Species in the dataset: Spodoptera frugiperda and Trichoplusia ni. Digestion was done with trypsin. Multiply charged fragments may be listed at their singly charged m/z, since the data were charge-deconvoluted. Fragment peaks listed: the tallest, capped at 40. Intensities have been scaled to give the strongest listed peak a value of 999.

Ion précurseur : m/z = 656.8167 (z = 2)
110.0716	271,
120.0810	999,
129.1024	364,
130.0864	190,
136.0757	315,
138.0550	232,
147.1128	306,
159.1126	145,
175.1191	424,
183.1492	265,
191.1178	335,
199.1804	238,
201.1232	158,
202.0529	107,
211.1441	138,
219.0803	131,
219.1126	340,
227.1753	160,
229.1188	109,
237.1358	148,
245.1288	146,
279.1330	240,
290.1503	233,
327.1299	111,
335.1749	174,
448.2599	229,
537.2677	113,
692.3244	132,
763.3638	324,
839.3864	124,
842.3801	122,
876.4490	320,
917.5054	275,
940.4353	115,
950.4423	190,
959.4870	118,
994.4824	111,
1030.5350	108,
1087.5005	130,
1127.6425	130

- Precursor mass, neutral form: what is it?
  It is 1311.619 Da, since (m/z − 1.00728) × 2 gives that value.

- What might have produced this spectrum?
    FAAM[Oxidation]LAEDLGMK [confident]

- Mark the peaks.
  120.0810: immonium F
129.1024: y1-H2O
130.0864: y1-NH3
147.1128: y1
191.1178: a2
201.1232: int. DL-CO
219.0803: int. AM[Oxidation]
219.1126: b2
229.1188: int. DL
290.1503: b3
335.1749: y3
448.2599: y4
692.3244: y6
763.3638: y7
876.4490: y8
959.4870: y9-CH4SO

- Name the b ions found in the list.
  b2 and b3.